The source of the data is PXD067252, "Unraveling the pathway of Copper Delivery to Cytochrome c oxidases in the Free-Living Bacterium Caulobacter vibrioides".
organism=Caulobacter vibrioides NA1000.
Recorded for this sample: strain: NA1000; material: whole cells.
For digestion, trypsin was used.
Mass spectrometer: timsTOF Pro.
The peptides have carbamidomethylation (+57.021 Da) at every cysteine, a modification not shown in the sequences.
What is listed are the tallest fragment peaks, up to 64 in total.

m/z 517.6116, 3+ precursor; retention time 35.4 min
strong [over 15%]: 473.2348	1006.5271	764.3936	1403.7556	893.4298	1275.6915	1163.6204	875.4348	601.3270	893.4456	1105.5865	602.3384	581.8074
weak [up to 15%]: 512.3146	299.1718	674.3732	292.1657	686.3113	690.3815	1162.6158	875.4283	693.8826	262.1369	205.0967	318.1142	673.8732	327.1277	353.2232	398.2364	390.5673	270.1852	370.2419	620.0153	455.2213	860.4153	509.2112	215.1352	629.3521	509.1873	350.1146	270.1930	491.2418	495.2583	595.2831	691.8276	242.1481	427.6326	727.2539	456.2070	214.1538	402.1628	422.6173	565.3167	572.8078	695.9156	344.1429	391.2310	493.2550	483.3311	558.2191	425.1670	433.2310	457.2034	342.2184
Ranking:
1. FGAIGVLEYKPNDK	very strong, 99%
Modifications: none | Molecular formula: C72H111N17O21 | Precursor mass error: -0.7 ppm | Intensity explained: 60% | Precursor neutral mass: 1549.813 Da
Peak annotations: 205.0967 [b2]; 242.1481 [internal GAI]; 262.1369 [y2]; 292.1657 [y5-H2O++]; 299.1718 [internal GAIG]; 327.1277 [internal PND]; 455.2213 [y4-H2O]; 456.2070 [y4-NH3]; 473.2348 [y4]; 495.2583 [y8-NH3++]; 572.8078 [y10-H2O++]; 581.8074 [y10++]; 601.3270 [y5]; 629.3521 [y11-H2O++]; 673.8732 [y12++]; 764.3936 [y6]; 875.4283 [y7-H2O]; 893.4298 [y7]; 1006.5271 [y8]; 1105.5865 [y9]; 1162.6158 [y10]; 1275.6915 [y11]; 1403.7556 [y13]